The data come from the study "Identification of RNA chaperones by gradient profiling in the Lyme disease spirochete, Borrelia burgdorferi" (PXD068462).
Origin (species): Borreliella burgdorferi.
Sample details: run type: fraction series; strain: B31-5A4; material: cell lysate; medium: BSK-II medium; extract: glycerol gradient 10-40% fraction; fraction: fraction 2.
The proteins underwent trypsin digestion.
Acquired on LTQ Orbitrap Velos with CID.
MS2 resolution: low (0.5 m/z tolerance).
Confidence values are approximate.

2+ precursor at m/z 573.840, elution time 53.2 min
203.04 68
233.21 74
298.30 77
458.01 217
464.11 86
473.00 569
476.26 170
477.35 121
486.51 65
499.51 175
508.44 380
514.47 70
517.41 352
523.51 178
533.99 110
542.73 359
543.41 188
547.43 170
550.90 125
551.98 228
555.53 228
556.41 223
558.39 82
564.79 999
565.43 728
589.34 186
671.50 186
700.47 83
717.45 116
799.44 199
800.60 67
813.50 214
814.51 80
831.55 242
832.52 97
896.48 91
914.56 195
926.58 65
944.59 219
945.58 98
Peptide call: TTLNKLKDTI 0.99
Monoisotopic mass: 1145.6656 Da | Intensity explained: 60% | Bonds covered: 9 of 9 | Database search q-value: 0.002 | Protein match: Putative outer membrane protein BBA03 (BB_A03, Q44849) | Protein positions: 160-169 | Organism: Borreliella burgdorferi | Measured neutral mass: 1145.665 Da | Stretches of unproven order: none
Ion assignments: 233.21 y_2 | 476.26 y_4 | 589.34 y_5 | 717.45 y_6 | 831.55 y_7 | 944.59 y_8 | 473.00 y_8^2 | 523.51 y_9^2 | 203.04 b_2 | 558.39 b_5 | 671.50 b_6 | 799.44 b_7 | 914.56 b_8 | 458.01 b_8^2 | 508.44 b_9^2 | 700.47 y_6-17 | 813.50 y_7-18 | 926.58 y_8-18 | 514.47 y_9-18^2 | 298.30 b_3-18 | 896.48 b_8-18 | 564.79 p-18^2 | 800.60 b_7 13C | 832.52 y_7 13C | 945.58 y_8 13C